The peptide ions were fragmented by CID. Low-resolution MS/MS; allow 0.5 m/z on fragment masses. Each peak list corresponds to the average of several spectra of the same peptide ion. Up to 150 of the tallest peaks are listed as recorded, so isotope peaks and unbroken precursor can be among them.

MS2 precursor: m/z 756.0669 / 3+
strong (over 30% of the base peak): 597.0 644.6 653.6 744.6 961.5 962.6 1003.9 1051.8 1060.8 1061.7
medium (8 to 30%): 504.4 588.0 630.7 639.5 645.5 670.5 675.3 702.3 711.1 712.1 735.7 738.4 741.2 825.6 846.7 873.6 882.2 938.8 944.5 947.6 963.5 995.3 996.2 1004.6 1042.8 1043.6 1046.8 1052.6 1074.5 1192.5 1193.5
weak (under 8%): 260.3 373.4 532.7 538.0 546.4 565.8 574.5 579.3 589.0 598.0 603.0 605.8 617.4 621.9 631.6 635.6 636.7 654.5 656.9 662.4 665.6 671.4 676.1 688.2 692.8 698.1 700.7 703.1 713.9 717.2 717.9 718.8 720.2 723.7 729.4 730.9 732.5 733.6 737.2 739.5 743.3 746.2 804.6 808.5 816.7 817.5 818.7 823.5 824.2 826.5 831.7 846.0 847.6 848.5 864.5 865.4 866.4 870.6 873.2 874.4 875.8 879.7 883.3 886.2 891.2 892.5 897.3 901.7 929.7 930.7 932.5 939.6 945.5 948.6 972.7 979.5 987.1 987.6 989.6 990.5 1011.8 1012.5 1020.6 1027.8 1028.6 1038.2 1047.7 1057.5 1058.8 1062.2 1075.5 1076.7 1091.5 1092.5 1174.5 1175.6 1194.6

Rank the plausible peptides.
1) E[Glu->pyro-Glu]EVIDFSKPFMSLGISIMIK [0.90]

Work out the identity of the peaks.
b19^2: 1060.8
y9: 961.5
b13-H2O^2: 744.6
b11-H2O^2: 644.6
b11^2: 653.6
b18^2: 1003.9
b19-H2O^2: 1051.8
y9 iso1: 962.6
b10^2: 588.0
b16^2: 882.2
b17^2: 938.8
y9-NH3: 944.5
y4: 504.4
y9-NH3 iso1: 945.5
b10: 1174.5